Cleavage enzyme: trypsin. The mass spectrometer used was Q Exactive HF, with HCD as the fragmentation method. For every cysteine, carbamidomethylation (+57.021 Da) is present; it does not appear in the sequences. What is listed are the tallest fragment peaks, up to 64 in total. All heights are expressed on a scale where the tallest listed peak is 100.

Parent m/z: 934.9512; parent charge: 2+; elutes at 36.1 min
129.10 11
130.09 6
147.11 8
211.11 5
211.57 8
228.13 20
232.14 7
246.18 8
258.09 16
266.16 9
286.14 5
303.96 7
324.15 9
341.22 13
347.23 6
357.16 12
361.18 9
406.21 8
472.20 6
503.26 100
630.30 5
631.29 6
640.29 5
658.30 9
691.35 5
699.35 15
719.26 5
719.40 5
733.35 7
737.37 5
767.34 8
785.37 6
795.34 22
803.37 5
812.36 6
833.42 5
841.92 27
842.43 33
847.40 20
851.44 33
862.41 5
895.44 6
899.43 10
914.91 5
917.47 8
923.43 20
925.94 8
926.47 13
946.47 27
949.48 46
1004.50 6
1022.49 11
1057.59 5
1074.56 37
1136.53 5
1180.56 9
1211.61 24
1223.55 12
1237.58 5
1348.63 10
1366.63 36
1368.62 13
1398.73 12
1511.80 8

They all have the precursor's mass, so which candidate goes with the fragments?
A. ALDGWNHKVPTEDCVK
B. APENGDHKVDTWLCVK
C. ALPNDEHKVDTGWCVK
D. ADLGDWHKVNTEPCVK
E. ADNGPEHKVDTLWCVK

Option D, ADLGDWHKVNTEPCVK. Matches among the b and y ions: 6 for A, 5 for B, 7 for C, 21 for D and 6 for E.

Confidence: 99%
Annotated peaks: y1-H2O+ at 129.10, y1-NH3+ at 130.09, y1+ at 147.11, y2+ at 246.18, internal PC at 258.09, internal DLG at 286.14, internal WH at 324.15, internal PCV at 357.16, y3+ at 406.21, b5+ at 472.20, y4+ at 503.26, y11++ at 699.35, y6+ at 733.35, a7+ at 767.34, y13++ at 785.37, b7+ at 795.34, b14-H2O++ at 803.37, b14++ at 812.36, y14-NH3++ at 833.42, y14++ at 841.92, y14++ 13C at 842.43, y7+ at 847.40, a8+ at 895.44, y15++ at 899.43, b8+ at 923.43, p-H2O++ at 925.94, y8+ at 946.47, b9-H2O+ at 1004.50, b9+ at 1022.49, y9+ at 1074.56, b10+ at 1136.53, y10+ at 1211.61, b11+ at 1237.58, b12-H2O+ at 1348.63, b12+ at 1366.63